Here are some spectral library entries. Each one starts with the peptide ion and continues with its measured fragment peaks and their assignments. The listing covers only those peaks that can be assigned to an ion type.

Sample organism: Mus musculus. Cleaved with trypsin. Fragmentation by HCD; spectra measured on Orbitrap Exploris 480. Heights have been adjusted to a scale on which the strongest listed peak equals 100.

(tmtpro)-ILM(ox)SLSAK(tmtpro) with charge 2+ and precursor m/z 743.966
305.216 : 97 intact tag
390.306 : 58 a1
418.302 : 100 b1
451.323 : 83 y1
522.362 : 29 y2
531.387 : 44 b2
609.393 : 36 y3
711.968 : 73 precursor-CH4SO++
809.511 : 23 y5
892.549 : 19 y6-CH4SO
1005.635 : 26 y7-CH4SO
Conf.: 0.99

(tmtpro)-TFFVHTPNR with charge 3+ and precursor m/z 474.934
120.081 : 100 immonium F
158.093 : 3 y1-NH3
175.120 : 23 y1
212.104 : 4 internal PN
237.136 : 7 internal VH
239.115 : 13 internal HT
272.136 : 10 y2-NH3
295.146 : 4 internal FF
303.660 : 20 y5-H2O++
312.665 : 7 y5++
369.190 : 17 y3-NH3
378.268 : 3 a1
386.216 : 55 y3
406.263 : 31 b1
470.238 : 4 y4-NH3
487.264 : 44 y4
525.337 : 14 a2
535.322 : 10 b2-H2O
553.333 : 74 b2
606.313 : 17 y5-H2O
624.323 : 52 y5
672.407 : 28 a3
700.401 : 68 b3
705.381 : 4 y6-H2O
723.392 : 13 y6
771.475 : 8 a4
799.470 : 23 b4
870.463 : 7 y7
1017.530 : 5 y8
Conf.: 0.99

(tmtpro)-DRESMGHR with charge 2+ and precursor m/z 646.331
157.109 : 7 y1-H2O
158.093 : 10 y1-NH3
175.120 : 100 y1
195.089 : 5 internal GH
420.244 : 9 b1
436.713 : 19 y7++
559.277 : 5 b7++
559.776 : 6 b7++ isotope
587.275 : 11 y5
637.325 : 30 precursor-H2O++
637.818 : 68 precursor-NH3++
716.317 : 9 y6
855.394 : 8 y7-NH3
872.419 : 16 y7
980.487 : 6 b6
1089.552 : 17 a7
1117.551 : 19 b7
Conf.: 0.98

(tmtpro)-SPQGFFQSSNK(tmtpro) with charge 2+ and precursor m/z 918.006
120.081 : 9 immonium F
226.120 : 11 internal PQ
283.141 : 8 internal PQG
305.215 : 31 intact tag
364.253 : 22 a1
392.248 : 100 b1
430.210 : 8 internal PQGF
451.322 : 26 y1
565.365 : 17 y2
589.366 : 8 a3
617.360 : 25 b3
652.398 : 26 y3
674.382 : 17 b4
722.383 : 7 y10++
739.430 : 47 y4
793.456 : 16 a5
821.451 : 25 b5
850.462 : 10 y5-NH3
867.490 : 22 y5
968.520 : 16 b6
1014.559 : 27 y6
1096.580 : 18 b7
1161.629 : 9 y7
1183.612 : 9 b8
1218.649 : 23 y8
1384.688 : 8 b10
1426.740 : 8 y10-NH3
1443.763 : 44 y10
Conf.: 0.99

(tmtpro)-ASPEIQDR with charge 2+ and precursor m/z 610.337
158.093 : 11 y1-NH3
175.120 : 100 y1
273.121 : 9 y2-NH3
305.216 : 9 intact tag
314.136 : 8 internal SPE
340.188 : 7 internal PEI
348.258 : 9 a1
376.253 : 19 b1
401.179 : 9 y3-NH3
418.206 : 7 y3
463.285 : 26 b2
514.263 : 7 y4-NH3
531.291 : 36 y4
583.275 : 8 internal PEIQD
661.387 : 6 a4
689.382 : 58 b4
740.362 : 10 y6-NH3
757.387 : 20 y6
802.467 : 12 b5
844.419 : 17 y7
Conf.: 0.99